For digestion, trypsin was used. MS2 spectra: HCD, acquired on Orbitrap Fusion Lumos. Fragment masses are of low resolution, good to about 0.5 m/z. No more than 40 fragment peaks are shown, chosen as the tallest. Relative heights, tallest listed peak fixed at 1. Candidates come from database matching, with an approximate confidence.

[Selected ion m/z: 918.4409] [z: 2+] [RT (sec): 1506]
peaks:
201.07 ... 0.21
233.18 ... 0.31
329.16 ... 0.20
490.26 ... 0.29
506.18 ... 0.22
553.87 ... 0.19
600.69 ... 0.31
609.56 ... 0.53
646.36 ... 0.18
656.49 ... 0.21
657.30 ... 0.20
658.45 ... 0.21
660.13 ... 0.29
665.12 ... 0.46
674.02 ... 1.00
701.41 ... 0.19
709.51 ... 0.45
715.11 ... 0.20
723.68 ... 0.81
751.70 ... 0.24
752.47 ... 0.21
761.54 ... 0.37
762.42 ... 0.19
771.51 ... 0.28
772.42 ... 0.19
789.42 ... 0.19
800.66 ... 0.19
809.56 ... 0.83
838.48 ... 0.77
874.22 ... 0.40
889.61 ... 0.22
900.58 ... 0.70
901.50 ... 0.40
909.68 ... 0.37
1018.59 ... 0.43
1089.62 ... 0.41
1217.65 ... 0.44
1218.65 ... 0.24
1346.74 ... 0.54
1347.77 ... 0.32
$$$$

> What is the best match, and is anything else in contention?
FITRKDQEAQEVGDEA (confident)

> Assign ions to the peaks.
y5: 490.26
y12++: 660.13
b5: 646.36
b6 +D: 761.54
b7 +Q: 889.61
b8 +E: 1018.59
b9 +A: 1089.62
b10 +Q: 1217.65
b10++: 609.56
b11 +E: 1346.74
b11++: 674.02
b12++ +V: 723.68
b14++ +GD: 809.56
b15++ +E: 874.22
y2-H2O: 201.07
a2: 233.18
parent-H2O++: 909.68
b6 isotope: 762.42
b10 isotope: 1218.65
b11 isotope: 1347.77

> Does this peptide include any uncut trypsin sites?
2 skipped, after R4 and K5.

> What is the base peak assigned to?
The ion at m/z 674.02 is b11++, corresponding to the first 11 residues (FITRKDQEAQE), charge 2+.

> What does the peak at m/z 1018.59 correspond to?
For m/z 1018.59, the assignment is b8: the first 8 residues (FITRKDQE), charge 1+.

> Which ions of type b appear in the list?
b5, b6, b7, b8, b9, b10, b11, b12, b14 and b15.